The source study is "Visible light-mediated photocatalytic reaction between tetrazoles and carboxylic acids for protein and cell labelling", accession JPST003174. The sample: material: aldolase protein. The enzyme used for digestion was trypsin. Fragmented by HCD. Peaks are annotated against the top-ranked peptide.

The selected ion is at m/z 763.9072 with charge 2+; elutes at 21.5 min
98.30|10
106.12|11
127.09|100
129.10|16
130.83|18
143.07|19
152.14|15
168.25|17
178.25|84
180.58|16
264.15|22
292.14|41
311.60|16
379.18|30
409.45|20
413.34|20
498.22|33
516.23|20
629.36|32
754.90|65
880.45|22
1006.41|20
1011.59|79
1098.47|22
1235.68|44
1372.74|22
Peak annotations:
m/z 629.36: y5
m/z 1011.59: y9
m/z 1235.68: y11 +SH
m/z 292.14: b2 +PH[Carbamidomethyl]
m/z 379.18: b3 +S
m/z 516.23: b4 +H
m/z 129.10: y1-H2O
m/z 498.22: b4-H2O
m/z 880.45: b8-H2O
m/z 264.15: a2
m/z 754.90: precursor-H2O^2
Ranking: {"PH[Carbamidomethyl]SHPALTPEQKK": "very low", "[Carbamidomethyl]-PHSHPALTPEQKK": "very low"}